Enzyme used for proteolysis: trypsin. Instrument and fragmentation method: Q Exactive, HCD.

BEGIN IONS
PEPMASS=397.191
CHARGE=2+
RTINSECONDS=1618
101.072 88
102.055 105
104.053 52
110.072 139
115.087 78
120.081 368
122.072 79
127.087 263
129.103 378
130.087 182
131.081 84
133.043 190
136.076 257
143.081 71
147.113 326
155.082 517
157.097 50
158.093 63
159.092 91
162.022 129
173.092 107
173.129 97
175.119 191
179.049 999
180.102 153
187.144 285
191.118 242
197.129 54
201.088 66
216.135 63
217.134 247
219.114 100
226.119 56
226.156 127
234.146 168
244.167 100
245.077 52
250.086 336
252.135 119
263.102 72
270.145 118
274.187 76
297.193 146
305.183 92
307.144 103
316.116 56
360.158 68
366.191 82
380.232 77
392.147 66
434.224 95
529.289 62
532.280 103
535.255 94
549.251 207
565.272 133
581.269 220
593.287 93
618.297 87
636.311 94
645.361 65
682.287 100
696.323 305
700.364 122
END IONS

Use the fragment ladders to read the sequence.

Charge 2+ and m/z 397.191 put the neutral mass of the precursor at 792.367 Da.

From a start of water plus a proton (19.018), the y ions read from the C-terminal end:
y1 147.113: +128.095 = K
y2 234.146: +87.033 = S
y3 305.183: +71.037 = A
y4 434.224: +129.041 = E
y5 549.251: +115.027 = D
y6 696.323: +147.072 = F
Beyond the last y ion, up to the whole peptide (MH+): 97.05 = P

Matched to PFDEASK, 792.365 Da calc.

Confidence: fairly confident, 95%
Peak annotations: E immonium = 102.055; F immonium = 120.081; y1-H2O+ = 129.103; y1-NH3+ = 130.087; y1+ = 147.113; y2-H2O+ = 216.135; a2+ = 217.134; y2+ = 234.146; y3+ = 305.183; int(DEA) = 316.116; b3+ = 360.158; int(FDE) = 392.147; y4+ = 434.224; y5+ = 549.251; y6+ = 696.323